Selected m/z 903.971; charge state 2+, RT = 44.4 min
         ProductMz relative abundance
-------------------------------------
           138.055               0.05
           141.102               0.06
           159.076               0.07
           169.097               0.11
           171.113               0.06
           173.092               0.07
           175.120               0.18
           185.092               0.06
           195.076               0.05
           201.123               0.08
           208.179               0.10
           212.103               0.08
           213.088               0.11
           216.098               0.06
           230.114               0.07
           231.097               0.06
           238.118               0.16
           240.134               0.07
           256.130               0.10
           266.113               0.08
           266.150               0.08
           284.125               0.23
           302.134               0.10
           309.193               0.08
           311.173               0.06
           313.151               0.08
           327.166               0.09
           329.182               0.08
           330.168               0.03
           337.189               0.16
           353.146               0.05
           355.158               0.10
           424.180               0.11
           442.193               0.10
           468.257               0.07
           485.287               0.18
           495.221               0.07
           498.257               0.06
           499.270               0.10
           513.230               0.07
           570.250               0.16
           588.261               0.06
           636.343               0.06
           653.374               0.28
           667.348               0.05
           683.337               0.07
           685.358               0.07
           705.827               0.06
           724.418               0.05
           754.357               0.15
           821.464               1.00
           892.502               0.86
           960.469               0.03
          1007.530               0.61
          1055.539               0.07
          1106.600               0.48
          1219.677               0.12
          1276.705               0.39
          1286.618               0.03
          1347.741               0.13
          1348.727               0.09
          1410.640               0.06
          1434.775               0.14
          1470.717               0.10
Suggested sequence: Q[+0.9840]TAASAGLVDAPAPAPAAAR - 99%
Monoisotopic mass: 1805.9272 Da; Share of listed intensity explained: 76%; Bond coverage: 14 of 19; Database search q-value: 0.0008; Protein: Synapsin II (SYN2, A0ABI7WQI1); Residues: 97-116; Organism: Felis catus; Order not shown by the fragments: Q1-T2, P14-A15, P16-A19
Assigned peaks:
m/z 821.464: y9
m/z 892.502: y10
m/z 1007.530: y11
m/z 1106.600: y12
m/z 1276.705: y14
m/z 653.374: y7
m/z 284.125: b3-18
m/z 175.120: y1
m/z 485.287: y5
m/z 570.250: b7-18
m/z 337.189: internal APAP
m/z 1434.775: y16
m/z 1347.741: y15
m/z 1219.677: y13
m/z 213.088: b2-18
m/z 169.097: internal AP
m/z 442.193: b5-18
m/z 302.134: b3
m/z 355.158: b4-18
m/z 266.150: internal PAP
m/z 212.103: internal AAS-18
m/z 329.182: internal SAGL
m/z 468.257: y5-17
m/z 513.230: b6-18
m/z 230.114: internal AAS
m/z 240.134: internal APA
m/z 159.076: internal AS
m/z 683.337: b8-18
m/z 173.092: internal TA
m/z 141.102: internal AP-28
m/z 636.343: y7-17
m/z 588.261: b7
m/z 311.173: internal APAA
m/z 216.098: internal SAG
m/z 231.097: b2
m/z 171.113: internal GL
m/z 724.418: y8

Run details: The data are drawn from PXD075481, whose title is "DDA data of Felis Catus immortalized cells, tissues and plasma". The biological material was derived from Felis catus. Recorded for this sample: material: brain tissue; health: healthy. Proteolysis was carried out with trypsin. The peptide ions were fragmented by HCD; the mass spectrometer was Q Exactive HF.